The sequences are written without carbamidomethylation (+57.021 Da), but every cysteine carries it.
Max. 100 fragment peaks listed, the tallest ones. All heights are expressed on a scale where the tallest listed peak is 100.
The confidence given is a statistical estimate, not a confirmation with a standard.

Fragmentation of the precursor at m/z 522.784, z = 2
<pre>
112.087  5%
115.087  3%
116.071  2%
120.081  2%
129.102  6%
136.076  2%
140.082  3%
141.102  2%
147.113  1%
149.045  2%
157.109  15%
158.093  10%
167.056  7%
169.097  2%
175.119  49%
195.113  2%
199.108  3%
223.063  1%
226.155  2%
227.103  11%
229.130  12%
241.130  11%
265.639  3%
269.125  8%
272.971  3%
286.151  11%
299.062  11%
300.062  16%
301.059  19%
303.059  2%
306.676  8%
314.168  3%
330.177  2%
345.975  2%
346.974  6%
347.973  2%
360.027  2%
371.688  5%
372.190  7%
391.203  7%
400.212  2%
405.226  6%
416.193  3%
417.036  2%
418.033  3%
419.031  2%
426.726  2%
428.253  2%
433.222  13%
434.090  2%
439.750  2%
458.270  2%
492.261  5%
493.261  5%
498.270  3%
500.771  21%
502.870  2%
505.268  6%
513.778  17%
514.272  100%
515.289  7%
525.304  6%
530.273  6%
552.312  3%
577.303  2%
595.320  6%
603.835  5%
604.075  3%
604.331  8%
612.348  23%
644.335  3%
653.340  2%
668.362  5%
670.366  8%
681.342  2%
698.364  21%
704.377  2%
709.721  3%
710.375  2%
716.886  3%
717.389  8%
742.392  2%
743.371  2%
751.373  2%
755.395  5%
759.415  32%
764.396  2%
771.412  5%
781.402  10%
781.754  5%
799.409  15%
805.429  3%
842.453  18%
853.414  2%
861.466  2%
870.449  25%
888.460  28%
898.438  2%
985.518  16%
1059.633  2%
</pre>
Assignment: REFPPATAR (confidence 99%)
PTMs: none
Elemental formula: C46H73N15O13
Cleavages seen: 8 of 8
Source protein: Proteasome inhibitor PI31 subunit (PSMF1, Q92530)
Order taken from the database: none
Fragment annotation: [(112.087, "Imm-R-17"), (120.081, "Imm-F"), (141.102, "internal-PA-28"), (157.109, "y1-18"), (158.093, "y1-17"), (169.097, "internal-PA"), (175.119, "y1"), (195.113, "internal-PP"), (229.130, "y2-17"), (265.639, "b4^2+"), (269.125, "b2-17"), (286.151, "b2"), (306.676, "y6^2+"), (314.168, "b5^2+"), (330.177, "y3-17"), (391.203, "b7-18^2+"), (400.212, "b7^2+"), (405.226, "a3"), (416.193, "b3-17"), (426.726, "b8-18^2+"), (433.222, "b3"), (498.270, "y5-17"), (513.778, "parent-18^2+"), (514.272, "parent-17^2+"), (515.289, "y5"), (530.273, "b4"), (595.320, "y6-17"), (612.348, "y6"), (670.366, "a6"), (681.342, "b6-17"), (698.364, "b6"), (742.392, "y7-17"), (759.415, "y7"), (771.412, "a7"), (781.402, "b7-18"), (799.409, "b7"), (842.453, "a8"), (853.414, "b8-17"), (870.449, "b8"), (888.460, "y8")]

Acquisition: In terms of species, the sample is from Homo sapiens. The data were collected using HCD fragmentation.